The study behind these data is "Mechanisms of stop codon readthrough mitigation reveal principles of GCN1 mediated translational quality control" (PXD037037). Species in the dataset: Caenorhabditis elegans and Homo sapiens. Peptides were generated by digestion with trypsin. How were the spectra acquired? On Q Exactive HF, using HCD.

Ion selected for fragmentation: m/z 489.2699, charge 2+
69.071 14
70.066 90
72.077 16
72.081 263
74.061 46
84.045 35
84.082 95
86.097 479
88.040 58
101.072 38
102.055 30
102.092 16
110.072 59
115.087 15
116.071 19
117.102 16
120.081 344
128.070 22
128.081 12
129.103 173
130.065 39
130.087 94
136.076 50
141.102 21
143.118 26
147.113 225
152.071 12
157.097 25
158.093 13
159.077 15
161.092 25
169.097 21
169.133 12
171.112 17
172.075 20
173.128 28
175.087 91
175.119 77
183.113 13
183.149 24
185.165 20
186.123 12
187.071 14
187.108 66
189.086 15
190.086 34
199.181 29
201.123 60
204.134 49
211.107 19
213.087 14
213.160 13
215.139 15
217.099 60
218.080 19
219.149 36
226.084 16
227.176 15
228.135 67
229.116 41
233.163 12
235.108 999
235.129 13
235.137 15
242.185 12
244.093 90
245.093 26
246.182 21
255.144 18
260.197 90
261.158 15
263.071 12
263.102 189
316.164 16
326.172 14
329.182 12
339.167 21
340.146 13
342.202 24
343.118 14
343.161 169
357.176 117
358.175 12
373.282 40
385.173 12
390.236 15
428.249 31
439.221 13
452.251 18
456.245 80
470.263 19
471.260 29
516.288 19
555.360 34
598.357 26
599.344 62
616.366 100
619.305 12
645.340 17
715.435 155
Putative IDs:
1. DFVQDLIK (probable, 95%)
Formula: C45H72N10O14 | Theoretical neutral mass: 976.5229 Da | Precursor error: +2.4 ppm | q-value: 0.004 | Protein: TOM1-like protein 2 (tmyb-1, Q95QX5) | Protein positions: 122-129 | Taxon: Caenorhabditis elegans | Neutral mass: 976.525 Da | Order not fixed by the main ion series: D1-F2, Q4-D5
Assignments: 72.081 = imm V, 84.045 = imm Q-NH3, 84.082 = imm K-NH3, 86.097 = imm L/I, 88.040 = a1, 101.072 = imm Q, 120.081 = imm F, 129.103 = y1-H2O, 130.087 = y1-NH3, 147.113 = y1, 199.181 = int LI-CO, 201.123 = int DL-CO, 227.176 = int LI, 228.135 = int VQ, 229.116 = int DL, 235.108 = a2, 242.185 = y2-H2O, 244.093 = int QD, 245.093 = b2-H2O, 260.197 = y2, 263.102 = b2, 342.202 = int DLI, 343.161 = int VQD, 357.176 = int QDL, 373.282 = y3, 456.245 = int VQDL, 470.263 = int QDLI, 598.357 = y5-H2O, 599.344 = y5-NH3, 616.366 = y5, 715.435 = y6